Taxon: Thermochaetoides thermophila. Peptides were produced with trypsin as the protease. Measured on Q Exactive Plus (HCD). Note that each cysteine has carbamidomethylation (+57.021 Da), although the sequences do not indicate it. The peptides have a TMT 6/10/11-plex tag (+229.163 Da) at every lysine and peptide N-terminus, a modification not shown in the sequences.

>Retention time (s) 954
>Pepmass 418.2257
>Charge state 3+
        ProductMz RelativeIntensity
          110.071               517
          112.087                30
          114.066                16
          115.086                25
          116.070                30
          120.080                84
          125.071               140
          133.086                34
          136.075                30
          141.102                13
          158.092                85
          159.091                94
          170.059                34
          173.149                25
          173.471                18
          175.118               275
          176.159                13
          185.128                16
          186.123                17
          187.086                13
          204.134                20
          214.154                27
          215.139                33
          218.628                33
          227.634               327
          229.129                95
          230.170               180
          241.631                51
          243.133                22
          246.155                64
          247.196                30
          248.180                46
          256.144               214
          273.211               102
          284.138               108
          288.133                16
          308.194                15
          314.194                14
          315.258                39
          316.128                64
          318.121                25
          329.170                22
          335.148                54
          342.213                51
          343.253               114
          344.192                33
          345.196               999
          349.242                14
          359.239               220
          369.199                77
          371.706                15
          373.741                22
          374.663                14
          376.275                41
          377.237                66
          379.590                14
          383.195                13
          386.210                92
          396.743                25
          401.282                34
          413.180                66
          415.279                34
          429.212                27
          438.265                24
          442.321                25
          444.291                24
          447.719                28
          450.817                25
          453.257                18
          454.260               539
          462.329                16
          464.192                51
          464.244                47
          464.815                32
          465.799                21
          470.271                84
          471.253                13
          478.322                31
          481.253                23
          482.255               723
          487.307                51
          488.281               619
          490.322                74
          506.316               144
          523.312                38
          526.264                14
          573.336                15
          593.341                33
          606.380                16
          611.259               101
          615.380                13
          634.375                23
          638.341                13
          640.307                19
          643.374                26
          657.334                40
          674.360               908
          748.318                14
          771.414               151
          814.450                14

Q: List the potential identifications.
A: DHPWELAR
Reliability: 0.99
Not ruled out: n/a

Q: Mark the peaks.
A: Imm-H = 110.071, Imm-R-NH3 = 112.087, y1-NH3 = 158.092, Imm-W = 159.091, y1 = 175.118, internal-LA = 185.128, internal-EL-CO = 215.139, y2-NH3 = 229.129, tag ion = 230.170, b2++ = 241.631, internal-EL = 243.133, y2 = 246.155, internal-PW-CO = 256.144, internal-PW = 284.138, internal-WE-CO = 288.133, internal-WE = 316.128, y5-NH3++ = 329.170, y3-NH3 = 342.213, b1 = 345.196, y3 = 359.239, b4++ = 383.195, y6++ = 386.210, internal-PWE = 413.180, internal-WEL = 429.212, b5++ = 447.719, a2 = 454.260, b2-H2O = 464.244, y4-H2O = 470.271, y4-NH3 = 471.253, b2 = 482.255, y4 = 488.281, internal-PWEL = 526.264, y5-NH3 = 657.334, y5 = 674.360, y6 = 771.414

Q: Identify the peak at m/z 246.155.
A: The ion at m/z 246.155 is y2, corresponding to the last 2 residues (AR), charge 1+.

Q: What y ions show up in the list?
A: y1, y2, y3, y4, y5 and y6.

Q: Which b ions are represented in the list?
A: b1, b2, b4 and b5.